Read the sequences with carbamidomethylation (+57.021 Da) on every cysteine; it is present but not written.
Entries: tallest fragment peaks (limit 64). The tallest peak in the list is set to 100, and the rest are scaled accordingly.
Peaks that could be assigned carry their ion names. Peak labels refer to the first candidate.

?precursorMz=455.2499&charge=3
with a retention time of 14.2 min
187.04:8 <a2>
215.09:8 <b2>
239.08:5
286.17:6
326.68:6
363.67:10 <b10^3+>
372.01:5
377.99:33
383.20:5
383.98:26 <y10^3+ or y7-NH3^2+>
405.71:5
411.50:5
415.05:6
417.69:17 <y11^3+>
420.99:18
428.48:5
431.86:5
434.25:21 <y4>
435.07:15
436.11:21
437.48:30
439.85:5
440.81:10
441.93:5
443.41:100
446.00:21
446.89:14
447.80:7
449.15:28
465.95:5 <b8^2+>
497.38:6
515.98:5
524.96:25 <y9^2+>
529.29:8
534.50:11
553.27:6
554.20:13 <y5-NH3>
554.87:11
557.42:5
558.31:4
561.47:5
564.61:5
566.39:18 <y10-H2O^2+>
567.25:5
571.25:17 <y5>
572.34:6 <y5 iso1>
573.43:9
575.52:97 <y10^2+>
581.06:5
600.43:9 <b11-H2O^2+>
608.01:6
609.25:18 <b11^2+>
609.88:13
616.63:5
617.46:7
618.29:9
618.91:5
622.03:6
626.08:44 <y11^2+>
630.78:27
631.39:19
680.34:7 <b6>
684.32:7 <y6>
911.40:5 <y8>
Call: LTTHQVIHTGEK
Probability correct: 99%
Other candidates: n/a
Mods: none
Calculated mass: 1362.7256 Da
Precursor error: +1.7 ppm
Matched intensity: 40%
Backbone bonds with an ion: 9 of 11
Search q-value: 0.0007
Specificity: one end was not made by the enzyme

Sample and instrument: Sample details: run type: standard; material: synthetic tryptic peptide pool. For these measurements the instrument was Orbitrap Fusion ETD and fragmentation was done by CID. Fragment m/z values are accurate only to about 0.5. These are synthetic peptides, not a digest.